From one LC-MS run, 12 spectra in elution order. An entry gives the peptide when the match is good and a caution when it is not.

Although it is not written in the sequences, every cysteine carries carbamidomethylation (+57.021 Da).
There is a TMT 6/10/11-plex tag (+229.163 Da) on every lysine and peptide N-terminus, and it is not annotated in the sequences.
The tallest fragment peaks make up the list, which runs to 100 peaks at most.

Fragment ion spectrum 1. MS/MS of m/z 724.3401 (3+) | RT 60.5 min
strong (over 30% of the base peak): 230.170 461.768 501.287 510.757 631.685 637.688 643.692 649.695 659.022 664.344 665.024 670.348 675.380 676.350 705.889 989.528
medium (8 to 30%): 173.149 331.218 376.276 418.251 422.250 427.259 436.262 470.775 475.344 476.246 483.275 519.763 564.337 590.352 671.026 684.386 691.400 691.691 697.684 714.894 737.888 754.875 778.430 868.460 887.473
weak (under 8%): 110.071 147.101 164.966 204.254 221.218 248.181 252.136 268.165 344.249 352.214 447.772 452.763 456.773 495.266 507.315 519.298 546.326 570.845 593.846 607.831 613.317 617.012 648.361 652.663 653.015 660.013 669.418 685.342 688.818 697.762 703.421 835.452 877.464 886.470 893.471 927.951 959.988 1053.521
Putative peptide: TST(+79.97)PVRSPGGS(+79.97)TM(+15.99)MK
Match probability: 40%
Other contenders: TST(+79.97)PVRSPGGST(+79.97)M(+15.99)MK, 30%; TST(+79.97)PVRS(+79.97)PGGSTM(+15.99)MK, 20%
Labelled peaks (best match):
- y1, 376.276
- y2, 507.315
- y10++, 688.818
- b1, 331.218
- b2, 418.251
- b6++, 476.246
- b7++, 519.763
- y3-CH4SO, 590.352
- y4-CH4SO, 691.400
- y12-H3PO4++, 737.888
- b3-H3PO4, 501.287
- b6-H3PO4++, 427.259
- b7-H3PO4++, 470.775
- b7-H2O++, 510.757
- b8-H3PO4++, 519.298
- tag ion, 230.170

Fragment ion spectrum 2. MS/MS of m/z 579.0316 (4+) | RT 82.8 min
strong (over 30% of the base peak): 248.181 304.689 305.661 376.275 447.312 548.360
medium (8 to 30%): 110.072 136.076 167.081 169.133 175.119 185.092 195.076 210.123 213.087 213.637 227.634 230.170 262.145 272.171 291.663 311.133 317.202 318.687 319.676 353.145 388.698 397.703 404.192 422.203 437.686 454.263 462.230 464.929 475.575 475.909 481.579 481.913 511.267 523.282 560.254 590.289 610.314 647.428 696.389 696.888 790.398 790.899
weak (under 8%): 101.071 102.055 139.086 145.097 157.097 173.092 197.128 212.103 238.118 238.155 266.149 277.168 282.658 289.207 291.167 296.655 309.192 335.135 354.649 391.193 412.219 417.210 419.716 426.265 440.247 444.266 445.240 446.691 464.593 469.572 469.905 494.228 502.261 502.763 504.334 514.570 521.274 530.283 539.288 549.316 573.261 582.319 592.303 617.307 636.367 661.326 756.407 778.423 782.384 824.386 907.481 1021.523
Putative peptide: SHS(+79.97)SPSLNPDAS(+79.97)PVTAK
Match probability: 95%
Other contenders: none
Labelled peaks:
- y1, 376.275
- y2, 447.312
- y3, 548.360
- y4, 647.428
- b1, 317.202
- b2, 454.263
- b2++, 227.634
- b3++, 311.133
- b4++, 354.649
- b6++, 446.691
- b8++, 560.254
- b3-H3PO4, 523.282
- b3-H3PO4++, 262.145
- b4-H3PO4, 610.314
- b4-H3PO4++, 305.661
- b6-H3PO4++, 397.703
- b6-H2O++, 437.686
- b7-H3PO4, 907.481
- b7-H2O++, 494.228
- b8-H3PO4, 1021.523
- b8-H3PO4++, 511.267
- b10-H3PO4++, 617.307
- a1, 289.207
- a2, 426.265
- internal TA-CO, 145.097
- internal SP-CO, 157.097
- internal SP-H2O, 167.081
- internal PV-CO, 169.133
- internal TA, 173.092
- internal SP, 185.092
- internal PV, 197.128
- internal NP, 212.103
- internal PD, 213.087
- internal PSLN, 412.219
- immonium H, 110.072
- tag ion, 230.170

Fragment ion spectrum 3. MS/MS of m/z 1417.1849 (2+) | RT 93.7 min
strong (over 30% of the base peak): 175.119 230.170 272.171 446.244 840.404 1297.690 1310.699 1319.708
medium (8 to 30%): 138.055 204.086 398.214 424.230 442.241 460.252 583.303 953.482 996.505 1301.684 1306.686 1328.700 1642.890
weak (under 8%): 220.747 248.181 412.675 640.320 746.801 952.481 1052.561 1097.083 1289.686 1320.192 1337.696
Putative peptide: TDHGAEIVYKS(+79.97)PVVSGDTS(+79.97)PR
Match probability: 75%
Other contenders: TDHGAEIVYKS(+79.97)PVVS(+79.97)GDTSPR, 5%; TDHGAEIVY(+79.97)KSPVVSGDTS(+79.97)PR, 5%
Labelled peaks (best match):
- y1, 175.119
- y2, 272.171
- b2, 446.244
- b3, 583.303
- b4, 640.320
- b6, 840.404
- b7, 953.482
- b8, 1052.561
- y4-H3PO4, 442.241
- y10-H3PO4, 996.505
- tag ion, 230.170

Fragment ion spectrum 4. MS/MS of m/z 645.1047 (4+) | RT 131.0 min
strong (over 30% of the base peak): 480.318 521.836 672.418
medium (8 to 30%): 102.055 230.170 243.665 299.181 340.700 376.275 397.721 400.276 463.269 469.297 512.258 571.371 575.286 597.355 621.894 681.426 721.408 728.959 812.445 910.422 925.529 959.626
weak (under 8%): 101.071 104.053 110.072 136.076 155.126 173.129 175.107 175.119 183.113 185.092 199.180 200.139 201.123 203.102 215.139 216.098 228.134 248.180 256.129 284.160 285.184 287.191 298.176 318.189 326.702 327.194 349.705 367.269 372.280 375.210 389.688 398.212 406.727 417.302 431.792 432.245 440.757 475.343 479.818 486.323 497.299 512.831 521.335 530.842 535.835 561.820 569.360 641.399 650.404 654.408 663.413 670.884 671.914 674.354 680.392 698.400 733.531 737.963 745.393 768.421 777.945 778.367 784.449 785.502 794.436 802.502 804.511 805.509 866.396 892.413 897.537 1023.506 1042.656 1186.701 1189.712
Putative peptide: GIS(+79.97)QTNLITTVT(+79.97)PEKK
Match probability: 98%
Other contenders: none
Labelled peaks:
- y1, 376.275
- y2, 733.531
- y2++, 367.269
- y3++, 431.792
- y4, 959.626
- y4++, 480.318
- y7++, 670.884
- y8++, 721.408
- y9++, 777.945
- b1, 287.191
- b2, 400.276
- b6, 910.422
- b7, 1023.506
- y5-H3PO4, 1042.656
- y5-H3PO4++, 521.836
- y5-H2O++, 561.820
- y6-H3PO4++, 571.371
- y7-H3PO4++, 621.894
- y8-H3PO4++, 672.418
- y9-H3PO4++, 728.959
- y10-H3PO4++, 785.502
- b3-H3PO4, 469.297
- b4-H3PO4, 597.355
- b5-H3PO4, 698.400
- b5-H2O, 778.367
- b6-H3PO4, 812.445
- b6-H2O, 892.413
- b7-H3PO4, 925.529
- a2, 372.280
- internal TV-CO, 173.129
- internal TT-CO, 175.107
- internal TV-H2O, 183.113
- internal TT-H2O, 185.092
- internal NL-CO, 200.139
- internal TV, 201.123
- internal TT, 203.102
- internal IT, 215.139
- internal TN, 216.098
- internal NL, 228.134
- immonium Q, 101.071
- immonium E, 102.055
- tag ion, 230.170

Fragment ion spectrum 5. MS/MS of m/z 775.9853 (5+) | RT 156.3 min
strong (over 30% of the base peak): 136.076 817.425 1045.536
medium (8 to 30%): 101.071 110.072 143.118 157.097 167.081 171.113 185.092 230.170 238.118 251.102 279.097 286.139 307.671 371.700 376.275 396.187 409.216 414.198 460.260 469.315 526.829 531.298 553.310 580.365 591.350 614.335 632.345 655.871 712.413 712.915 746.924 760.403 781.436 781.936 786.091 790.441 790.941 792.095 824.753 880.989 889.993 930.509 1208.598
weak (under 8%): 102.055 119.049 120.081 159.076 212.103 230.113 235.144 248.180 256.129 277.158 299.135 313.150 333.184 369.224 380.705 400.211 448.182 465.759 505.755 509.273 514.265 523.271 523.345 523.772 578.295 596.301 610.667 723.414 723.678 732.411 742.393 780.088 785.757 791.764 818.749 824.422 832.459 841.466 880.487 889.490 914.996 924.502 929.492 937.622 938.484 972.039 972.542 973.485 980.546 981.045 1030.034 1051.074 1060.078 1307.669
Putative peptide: TEATQGLDYVPSAGTIS(+79.97)PTSS(+79.97)LEEDKGFK
Match probability: 70%
Other contenders: TEATQGLDYVPS(+79.97)AGTISPTSS(+79.97)LEEDKGFK, 10%; TEATQGLDYVPSAGT(+79.97)ISPTSS(+79.97)LEEDKGFK, 5%; TEATQGLDYVPSAGTIS(+79.97)PTS(+79.97)SLEEDKGFK, 5%
Labelled peaks (best match):
- y1, 376.275
- y2, 523.345
- y3, 580.365
- y4, 937.622
- y4++, 469.315
- y5++, 526.829
- y6++, 591.350
- y7++, 655.871
- y8++, 712.413
- y12++, 938.484
- b2, 460.260
- b3, 531.298
- b4, 632.345
- b5, 760.403
- b6, 817.425
- b7, 930.509
- b8, 1045.536
- b9, 1208.598
- b10, 1307.669
- y9-H3PO4++, 746.924
- y10-H3PO4++, 790.441
- y12-H3PO4++, 889.490
- b4-H2O, 614.335
- b5-H2O, 742.393
- a5, 732.411
- internal GL-CO, 143.118
- internal PS-CO, 157.097
- internal SA, 159.076
- internal PS-H2O, 167.081
- internal GL, 171.113
- internal PS, 185.092
- internal TQ-H2O, 212.103
- internal TQ, 230.113
- internal PSA-H2O, 238.118
- internal DY-CO, 251.102
- internal PSA, 256.129
- internal DY, 279.097
- internal GLD, 286.139
- internal PSAG, 313.150
- internal QGLD, 414.198
- immonium Q, 101.071
- immonium E, 102.055
- immonium F, 120.081
- immonium Y, 136.076
- tag ion, 230.170
- y8++ isotope, 712.915
- y10-H3PO4++ isotope, 790.941
- y12-H3PO4++ isotope, 889.993

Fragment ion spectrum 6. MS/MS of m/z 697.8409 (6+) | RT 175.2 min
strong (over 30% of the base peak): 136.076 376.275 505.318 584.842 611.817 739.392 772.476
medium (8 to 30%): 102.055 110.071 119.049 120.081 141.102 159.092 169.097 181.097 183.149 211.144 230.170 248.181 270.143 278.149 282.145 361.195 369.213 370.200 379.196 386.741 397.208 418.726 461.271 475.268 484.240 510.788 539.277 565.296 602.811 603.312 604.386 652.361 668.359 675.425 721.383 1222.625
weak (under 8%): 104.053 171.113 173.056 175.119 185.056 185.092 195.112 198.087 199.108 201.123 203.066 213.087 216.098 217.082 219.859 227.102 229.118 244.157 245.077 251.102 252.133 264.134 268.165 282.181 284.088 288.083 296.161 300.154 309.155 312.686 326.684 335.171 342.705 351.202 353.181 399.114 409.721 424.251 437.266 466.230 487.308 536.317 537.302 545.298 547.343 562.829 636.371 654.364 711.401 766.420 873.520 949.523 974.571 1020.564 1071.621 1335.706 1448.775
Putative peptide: GHDLSPLASDILT(+79.97)NTSGSMDEGDDYLPPTTPAVEK
Match probability: 45%
Other contenders: GHDLSPLASDILTNTSGS(+79.97)MDEGDDYLPPTTPAVEK, 20%; GHDLSPLASDILTNTS(+79.97)GSMDEGDDYLPPTTPAVEK, 20%; GHDLSPLASDILTNT(+79.97)SGSMDEGDDYLPPTTPAVEK, 10%
Labelled peaks (best match):
- y1, 376.275
- y2, 505.318
- y3, 604.386
- y4, 675.425
- y5, 772.476
- y5++, 386.741
- y6, 873.520
- y6++, 437.266
- y7, 974.571
- y8, 1071.621
- y8++, 536.317
- y9++, 584.842
- b2, 424.251
- b3, 539.277
- b3++, 270.143
- b4, 652.361
- b4++, 326.684
- b5, 739.392
- b5++, 370.200
- b6++, 418.726
- b7, 949.523
- b7++, 475.268
- b8, 1020.564
- b8++, 510.788
- b10, 1222.625
- b10++, 611.817
- b11, 1335.706
- b11++, 668.359
- y2-H2O, 487.308
- y2-H2O++, 244.157
- b5-H2O, 721.383
- b5-H2O++, 361.195
- b6-H2O++, 409.721
- b9-H2O++, 545.298
- b10-H2O++, 602.811
- b13-H3PO4++, 766.420
- a5, 711.401
- internal PA-CO, 141.102
- internal PA, 169.097
- internal AV, 171.113
- internal GD, 173.056
- internal PT-H2O, 181.097
- internal PL-CO, 183.149
- internal SD-H2O, 185.056
- internal SP, 185.092
- internal PP, 195.112
- internal NT-H2O, 198.087
- internal PT, 199.108
- internal LS, 201.123
- internal SD, 203.066
- internal PL, 211.144
- internal NT, 216.098
- internal DE-CO, 217.082
- internal DL, 229.118
- internal DE, 245.077
- internal PAV, 268.165
- internal PPT-H2O, 278.149
- internal PTT-H2O, 282.145
- internal PLA, 282.181
- internal GDD, 288.083
- internal PPT, 296.161
- internal PTT, 300.154
- internal SPLA, 369.213
- internal PPTT, 397.208
- internal PLASD, 484.240
- internal PPTTPA, 565.296
- immonium E, 102.055
- immonium M, 104.053
- immonium H, 110.071
- immonium Y, 136.076
- tag ion, 230.170
- b10-H2O++ isotope, 603.312

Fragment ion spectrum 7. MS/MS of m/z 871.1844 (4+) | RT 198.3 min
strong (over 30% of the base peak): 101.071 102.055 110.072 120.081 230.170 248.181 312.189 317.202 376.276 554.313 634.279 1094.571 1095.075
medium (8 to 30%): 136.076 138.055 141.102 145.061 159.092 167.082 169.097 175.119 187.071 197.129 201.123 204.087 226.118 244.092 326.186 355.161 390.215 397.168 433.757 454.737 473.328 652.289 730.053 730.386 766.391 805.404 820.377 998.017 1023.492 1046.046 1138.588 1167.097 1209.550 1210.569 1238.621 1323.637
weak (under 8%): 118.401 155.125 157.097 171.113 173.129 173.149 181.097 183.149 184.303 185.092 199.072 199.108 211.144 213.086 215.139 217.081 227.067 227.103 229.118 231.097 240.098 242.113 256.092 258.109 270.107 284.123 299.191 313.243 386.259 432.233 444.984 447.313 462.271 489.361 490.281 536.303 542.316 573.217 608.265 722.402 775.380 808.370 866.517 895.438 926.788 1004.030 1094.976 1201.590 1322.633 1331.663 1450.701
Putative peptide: S(+79.97)PGTPAGEGSGSPPKWQIGEQEFEALMR
Match probability: 80%
Other contenders: SPGT(+79.97)PAGEGSGSPPKWQIGEQEFEALMR, 20%
Labelled peaks (best match):
- y1, 175.119
- y4, 490.281
- y6, 766.391
- y7, 895.438
- y8, 1023.492
- y10, 1209.550
- y11, 1322.633
- y12, 1450.701
- y15++, 1046.046
- y16++, 1094.571
- y16+++, 730.053
- y20++, 1238.621
- y22++, 1331.663
- b1, 397.168
- b4, 652.289
- b6, 820.377
- y19-NH3++, 1201.590
- b4-H3PO4, 554.313
- b4-H2O, 634.279
- b6-H3PO4, 722.402
- internal PAG, 226.118
- internal AGE-H2O, 240.098
- internal GSP, 242.113
- internal GEG, 244.092
- internal AGE, 258.109
- internal PAGE, 355.161
- immonium Q, 101.071
- immonium E, 102.055
- immonium F, 120.081
- immonium W, 159.092
- tag ion, 230.170

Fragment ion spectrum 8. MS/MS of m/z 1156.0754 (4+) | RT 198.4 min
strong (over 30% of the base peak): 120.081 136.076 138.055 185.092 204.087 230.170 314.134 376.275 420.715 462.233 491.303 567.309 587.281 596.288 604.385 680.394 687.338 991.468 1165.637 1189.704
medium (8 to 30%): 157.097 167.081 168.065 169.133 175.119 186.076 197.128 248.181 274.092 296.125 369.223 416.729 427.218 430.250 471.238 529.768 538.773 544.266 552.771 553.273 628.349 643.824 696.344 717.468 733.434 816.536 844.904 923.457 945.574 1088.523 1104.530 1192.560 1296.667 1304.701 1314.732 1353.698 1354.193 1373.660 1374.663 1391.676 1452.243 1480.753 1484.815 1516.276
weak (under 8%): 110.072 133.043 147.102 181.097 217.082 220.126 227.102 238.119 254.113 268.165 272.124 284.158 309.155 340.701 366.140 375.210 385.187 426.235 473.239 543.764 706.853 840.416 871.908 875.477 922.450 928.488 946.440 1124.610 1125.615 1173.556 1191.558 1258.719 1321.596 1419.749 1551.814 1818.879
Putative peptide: AEHICTYSLSPSELPVASVEKDS(+79.97)PES(+79.97)PFEVIIDK
Match probability: 65%
Other contenders: AEHICTYSLSPSELPVAS(+79.97)VEKDSPES(+79.97)PFEVIIDK, 15%; AEHICTYSLSPS(+79.97)ELPVASVEKDSPES(+79.97)PFEVIIDK, 10%
Labelled peaks (best match):
- y1, 376.275
- y2, 491.303
- y3, 604.385
- y4, 717.468
- y5, 816.536
- y6, 945.574
- y8, 1189.704
- b2, 430.250
- b3, 567.309
- b3++, 284.158
- b4, 680.394
- b4++, 340.701
- b5, 840.416
- b5++, 420.715
- b6++, 471.238
- b7, 1104.530
- b7++, 552.771
- b8, 1191.558
- b8++, 596.288
- b10, 1391.676
- b10++, 696.344
- y9-H3PO4, 1258.719
- y11-H3PO4, 1484.815
- y20-H3PO4++, 1353.698
- b6-H2O, 923.457
- b6-H2O++, 462.233
- b7-H2O++, 543.764
- b8-H2O, 1173.556
- b8-H2O++, 587.281
- b9-H2O++, 643.824
- b10-H2O, 1373.660
- b10-H2O++, 687.338
- internal SP-CO, 157.097
- internal SP-H2O, 167.081
- internal PV-CO, 169.133
- internal SP, 185.092
- internal PV, 197.128
- internal SE, 217.082
- internal PE, 227.102
- internal SPS-H2O, 254.113
- internal PVA, 268.165
- internal SPS, 272.124
- internal PSE-H2O, 296.125
- internal PSE, 314.134
- internal PSEL, 427.218
- internal PFEV, 473.239
- immonium H, 110.072
- immonium F, 120.081
- immonium C(cam), 133.043
- immonium Y, 136.076
- tag ion, 230.170
- b8 isotope, 1192.560
- y20-H3PO4++ isotope, 1354.193
- b10-H2O isotope, 1374.663

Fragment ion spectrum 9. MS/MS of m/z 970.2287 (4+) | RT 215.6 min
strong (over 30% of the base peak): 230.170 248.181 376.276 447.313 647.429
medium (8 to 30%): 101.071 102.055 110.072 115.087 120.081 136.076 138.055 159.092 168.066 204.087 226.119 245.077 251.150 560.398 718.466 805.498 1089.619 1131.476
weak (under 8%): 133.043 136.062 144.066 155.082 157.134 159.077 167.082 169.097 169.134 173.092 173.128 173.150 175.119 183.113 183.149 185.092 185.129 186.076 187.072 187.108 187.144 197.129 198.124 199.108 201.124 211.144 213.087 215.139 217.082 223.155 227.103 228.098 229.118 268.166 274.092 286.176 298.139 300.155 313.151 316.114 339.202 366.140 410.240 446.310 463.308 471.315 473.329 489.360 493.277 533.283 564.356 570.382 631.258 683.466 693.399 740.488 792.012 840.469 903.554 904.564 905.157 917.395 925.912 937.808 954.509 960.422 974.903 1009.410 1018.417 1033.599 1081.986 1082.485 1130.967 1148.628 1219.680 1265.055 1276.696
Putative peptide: HLSNVSST(+79.97)GS(+79.97)IDM(+15.99)VDSPQLATLADEVSASLAK
Match probability: 20%
Other contenders: HLSNVSS(+79.97)TGS(+79.97)IDM(+15.99)VDSPQLATLADEVSASLAK, 10%; HLSNVS(+79.97)STGS(+79.97)IDM(+15.99)VDSPQLATLADEVSASLAK, 10%; HLS(+79.97)NVS(+79.97)STGSIDM(+15.99)VDSPQLATLADEVSASLAK, 10%; other, 50%
Labelled peaks (best match):
- y1, 376.276
- y2, 447.313
- y3, 560.398
- y4, 647.429
- y5, 718.466
- y6, 805.498
- y7, 904.564
- y8, 1033.599
- y9, 1148.628
- y10, 1219.680
- b14++, 917.395
- b15++, 974.903
- b16++, 1018.417
- b18++, 1130.967
- b15-H3PO4++, 925.912
- b16-H2O++, 1009.410
- b18-H3PO4++, 1081.986
- b21-NH3++, 1265.055
- internal LAT-H2O, 268.166
- internal LAT, 286.176
- internal LAD, 300.155
- internal SPQ, 313.151
- internal ADE, 316.114
- internal PQL, 339.202
- internal PQLA, 410.240
- immonium Q, 101.071
- immonium E, 102.055
- immonium H, 110.072
- tag ion, 230.170
- b18-H3PO4++ isotope, 1082.485
- b18++ isotope, 1131.476

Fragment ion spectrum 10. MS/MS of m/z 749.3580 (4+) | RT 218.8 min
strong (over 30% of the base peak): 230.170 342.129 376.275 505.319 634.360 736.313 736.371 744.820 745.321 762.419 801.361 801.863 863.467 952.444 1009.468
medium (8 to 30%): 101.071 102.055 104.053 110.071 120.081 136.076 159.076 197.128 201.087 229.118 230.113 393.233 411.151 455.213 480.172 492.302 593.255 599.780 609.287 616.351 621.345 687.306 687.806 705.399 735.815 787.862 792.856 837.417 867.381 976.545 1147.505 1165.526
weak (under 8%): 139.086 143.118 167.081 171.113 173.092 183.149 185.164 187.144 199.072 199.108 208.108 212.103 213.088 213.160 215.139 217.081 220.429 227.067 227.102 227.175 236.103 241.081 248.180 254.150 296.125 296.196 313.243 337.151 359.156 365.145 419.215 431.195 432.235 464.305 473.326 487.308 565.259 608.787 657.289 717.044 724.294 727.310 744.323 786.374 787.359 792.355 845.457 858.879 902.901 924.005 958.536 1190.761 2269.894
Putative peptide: YVEDTDGSS(+79.97)PEDLMAVLTGAEEK
Match probability: 85%
Other contenders: YVEDTDGS(+79.97)SPEDLMAVLTGAEEK, 10%
Labelled peaks (best match):
- y1, 376.275
- y2, 505.319
- y3, 634.360
- y4, 705.399
- y5, 762.419
- y6, 863.467
- y6++, 432.235
- y7, 976.545
- b1, 393.233
- b2, 492.302
- b3, 621.345
- b4, 736.371
- b5, 837.417
- b6, 952.444
- b7, 1009.468
- y2-H2O, 487.308
- y3-H2O, 616.351
- y6-H2O, 845.457
- y7-H2O, 958.536
- b9-H3PO4, 1165.526
- a2, 464.305
- internal AV-CO, 143.118
- internal TG, 159.076
- internal AV, 171.113
- internal AE-CO, 173.092
- internal VL-CO, 185.164
- internal LT-CO, 187.144
- internal LT-H2O, 197.128
- internal DT-H2O, 199.072
- internal PE-CO, 199.108
- internal AE, 201.087
- internal TGA-H2O, 212.103
- internal VL, 213.160
- internal LT, 215.139
- internal DT, 217.081
- internal PE, 227.102
- internal VE, 229.118
- internal TGA, 230.113
- internal PED, 342.129
- internal TGAE, 359.156
- internal DLMA, 431.195
- internal PEDL, 455.213
- internal PEDLMA, 657.289
- immonium E, 102.055
- immonium M, 104.053
- immonium Y, 136.076
- tag ion, 230.170

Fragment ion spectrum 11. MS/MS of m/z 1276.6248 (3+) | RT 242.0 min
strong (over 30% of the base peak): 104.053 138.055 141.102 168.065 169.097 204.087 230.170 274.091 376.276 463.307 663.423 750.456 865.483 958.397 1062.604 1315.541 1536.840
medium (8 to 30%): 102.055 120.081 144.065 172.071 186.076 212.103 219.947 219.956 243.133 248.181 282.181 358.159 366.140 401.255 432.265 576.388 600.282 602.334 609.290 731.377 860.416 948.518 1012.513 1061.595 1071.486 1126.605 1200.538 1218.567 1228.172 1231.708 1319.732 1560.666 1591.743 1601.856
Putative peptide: TTTS(+79.97)EELEDMLESGNPAIFASGIIM(+15.99)DSSISK
Match probability: 50%
Other contenders: TTT(+79.97)SEELEDMLESGNPAIFASGIIM(+15.99)DSSISK, 35%; other, 15%
Labelled peaks (best match):
- y1, 376.276
- y2, 463.307
- y3, 576.388
- y4, 663.423
- y5, 750.456
- y6, 865.483
- y7, 1012.513
- b2, 432.265
- b6, 958.397
- b7, 1071.486
- b9, 1315.541
- y7-CH4SO, 948.518
- y10-CH4SO, 1231.708
- y13-CH4SO, 1536.840
- b4-H3PO4, 602.334
- b5-H3PO4, 731.377
- b6-H3PO4, 860.416
- internal PAI, 282.181
- internal LED, 358.159
- immonium E, 102.055
- immonium M, 104.053
- immonium F, 120.081
- tag ion, 230.170

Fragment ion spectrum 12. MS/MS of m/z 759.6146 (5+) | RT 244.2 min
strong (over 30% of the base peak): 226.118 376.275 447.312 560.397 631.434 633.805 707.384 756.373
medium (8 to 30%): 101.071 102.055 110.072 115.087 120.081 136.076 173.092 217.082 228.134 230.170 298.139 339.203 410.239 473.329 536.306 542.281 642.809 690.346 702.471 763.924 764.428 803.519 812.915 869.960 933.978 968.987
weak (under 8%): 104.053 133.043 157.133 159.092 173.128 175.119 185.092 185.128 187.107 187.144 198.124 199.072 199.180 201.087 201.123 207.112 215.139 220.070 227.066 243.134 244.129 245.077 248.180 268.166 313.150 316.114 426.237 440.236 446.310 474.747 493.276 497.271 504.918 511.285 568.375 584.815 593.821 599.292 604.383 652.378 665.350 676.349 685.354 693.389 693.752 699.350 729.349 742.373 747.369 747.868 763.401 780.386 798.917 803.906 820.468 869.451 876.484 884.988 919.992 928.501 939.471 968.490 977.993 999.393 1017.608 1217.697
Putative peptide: RLS(+79.97)NVSSSGSINLLESPQLATLAEDVTAALAK
Match probability: 25%
Other contenders: RLSNVSS(+79.97)SGSINLLESPQLATLAEDVTAALAK, 25%; RLSNVSSS(+79.97)GSINLLESPQLATLAEDVTAALAK, 25%; RLSNVS(+79.97)SSGSINLLESPQLATLAEDVTAALAK, 15%
Labelled peaks (best match):
- y1, 376.275
- y2, 447.312
- y3, 560.397
- y4, 631.434
- y5, 702.471
- y6, 803.519
- y8, 1017.608
- y10, 1217.697
- b5++, 440.236
- b9++, 599.292
- b10++, 642.809
- b11++, 699.350
- b12++, 756.373
- b13++, 812.915
- b14++, 869.451
- b15++, 933.978
- b3-H3PO4, 568.375
- b6-H2O++, 474.747
- b10-H3PO4++, 593.821
- b10-H2O++, 633.805
- b11-H2O++, 690.346
- b12-H3PO4++, 707.384
- b12-H2O++, 747.369
- b13-H3PO4++, 763.924
- b13-H2O++, 803.906
- b14-H3PO4++, 820.468
- b15-H3PO4++, 884.988
- b16-H3PO4++, 928.501
- b16-H2O++, 968.490
- b16-NH3++, 968.987
- internal LA-CO, 157.133
- internal AT, 173.092
- internal SI-CO, 173.128
- internal SP, 185.092
- internal LA, 185.128
- internal VS, 187.107
- internal TL-CO, 187.144
- internal PQ-CO, 198.124
- internal ES-H2O, 199.072
- internal AE, 201.087
- internal SI, 201.123
- internal TL, 215.139
- internal ES, 217.082
- internal PQ, 226.118
- internal ED-H2O, 227.066
- internal IN, 228.134
- internal LE, 243.134
- internal TAA, 244.129
- internal ED, 245.077
- internal SPQ, 313.150
- internal AED, 316.114
- internal PQL, 339.203
- internal PQLA, 410.239
- internal SPQL, 426.237
- internal PQLAT, 511.285
- immonium Q, 101.071
- immonium E, 102.055
- tag ion, 230.170
- b12-H2O++ isotope, 747.868
- b13-H3PO4++ isotope, 764.428

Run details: Taxon: Mus musculus. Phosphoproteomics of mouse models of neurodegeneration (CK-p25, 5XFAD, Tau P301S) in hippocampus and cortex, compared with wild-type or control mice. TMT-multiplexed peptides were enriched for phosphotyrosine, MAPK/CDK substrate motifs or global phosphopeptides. The sample: method: TMT labelled, phosphopeptide enrichment, LC-MS/MS. Proteins were proteolysed with trypsin. Fragmentation was done with HCD.